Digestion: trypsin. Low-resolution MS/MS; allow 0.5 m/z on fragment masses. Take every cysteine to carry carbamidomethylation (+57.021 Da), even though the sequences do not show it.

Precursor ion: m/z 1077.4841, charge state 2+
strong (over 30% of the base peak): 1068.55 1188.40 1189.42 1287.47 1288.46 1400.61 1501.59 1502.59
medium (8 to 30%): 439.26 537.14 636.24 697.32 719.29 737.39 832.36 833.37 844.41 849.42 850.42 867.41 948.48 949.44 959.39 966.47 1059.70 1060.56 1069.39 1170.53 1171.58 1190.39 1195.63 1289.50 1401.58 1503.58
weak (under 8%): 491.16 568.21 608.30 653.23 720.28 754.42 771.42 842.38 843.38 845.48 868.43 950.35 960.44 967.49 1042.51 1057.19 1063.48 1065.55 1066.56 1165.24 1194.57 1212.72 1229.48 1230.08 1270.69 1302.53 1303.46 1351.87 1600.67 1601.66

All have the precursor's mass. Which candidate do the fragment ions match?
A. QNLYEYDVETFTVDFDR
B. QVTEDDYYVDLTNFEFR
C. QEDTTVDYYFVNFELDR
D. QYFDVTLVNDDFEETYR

QYFDVTLVNDDFEETYR, choice D.

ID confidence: high
Assignments: {"y3 or b3": 439.26, "b4-NH3": 537.14, "y4": 568.21, "b5-NH3": 636.24, "b5": 653.23, "y5": 697.32, "b6-NH3": 737.39, "b6": 754.42, "y6": 844.41, "y6 M+1": 845.48, "b7-H2O": 849.42, "b7": 867.41, "b7 M+1": 868.43, "b8-H2O": 948.48, "b8-NH3": 949.44, "b8-NH3 M+1": 950.35, "y7": 959.39, "y7 M+1": 960.44, "b8": 966.47, "b8 M+1": 967.49, "b9-NH3": 1063.48, "precursor-H2O^2": 1068.55, "y9-H2O": 1170.53, "y9": 1188.40, "y9 M+1": 1189.42, "b10": 1195.63, "y10": 1287.47, "y10 M+1": 1288.46, "y11": 1400.61, "y11 M+1": 1401.58, "y12": 1501.59, "y12 M+1": 1502.59, "y13": 1600.67, "y13 M+1": 1601.66}